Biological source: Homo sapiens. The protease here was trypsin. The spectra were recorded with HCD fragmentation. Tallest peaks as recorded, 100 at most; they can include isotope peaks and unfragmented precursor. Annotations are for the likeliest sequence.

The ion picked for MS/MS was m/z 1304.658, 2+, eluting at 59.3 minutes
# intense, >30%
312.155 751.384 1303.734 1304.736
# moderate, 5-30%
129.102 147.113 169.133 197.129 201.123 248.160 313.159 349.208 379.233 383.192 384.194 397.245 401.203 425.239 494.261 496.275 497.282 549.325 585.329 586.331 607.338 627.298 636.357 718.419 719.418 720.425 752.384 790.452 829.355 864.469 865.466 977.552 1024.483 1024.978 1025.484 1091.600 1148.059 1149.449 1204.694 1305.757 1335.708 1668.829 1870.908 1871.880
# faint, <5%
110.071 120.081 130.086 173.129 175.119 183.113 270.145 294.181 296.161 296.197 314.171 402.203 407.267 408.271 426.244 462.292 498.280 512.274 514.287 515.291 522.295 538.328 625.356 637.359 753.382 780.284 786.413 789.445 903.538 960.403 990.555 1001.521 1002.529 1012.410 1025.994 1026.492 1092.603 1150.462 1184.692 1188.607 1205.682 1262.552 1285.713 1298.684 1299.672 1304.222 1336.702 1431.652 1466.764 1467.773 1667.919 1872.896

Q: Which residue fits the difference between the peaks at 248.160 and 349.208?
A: The interval measures 101.048 and matches threonine (T), residue mass 101.048.

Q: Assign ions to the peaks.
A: 147.113 [y1 +K], 248.160 [y2 +T], 349.208 [y3 +T], 462.292 [y4 +I], 549.325 [y5 +S], 636.357 [y6 +S], 751.384 [y7 +N(deam)], 864.469 [y8 +I], 977.552 [y9 +I], 1091.600 [y10 +N], 1466.764 [y13 +MML], 1668.829 [y15 +SD], 1148.059 [y21^2], 201.123 [b2 +IS], 625.356 [b6], 129.102 [y1-H2O], 130.086 [y1-NH3], 183.113 [b2-H2O], 296.197 [b3-H2O], 173.129 [a2], 312.155 [internal-PVD], 397.245 [internal-SIPV], 425.239 [internal-IPVD], 512.274 [internal-PVDIS], 627.298 [internal-PVDISD], 313.159 [internal-PVD M+1], 426.244 [internal-IPVD M+1], 637.359 [y6 M+1], 752.384 [y7 M+1], 753.382 [y7 M+2], 865.466 [y8 M+1], 1092.603 [y10 M+1], 1467.773 [y13 M+1]

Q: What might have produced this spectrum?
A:
- ISIPVDISDSDMMLNIIN(deam)SSITTK (99%)

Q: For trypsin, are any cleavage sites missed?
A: No, none.

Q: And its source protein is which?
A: T-complex protein 1 subunit gamma (CCT3, P49368), residues 140 to 163.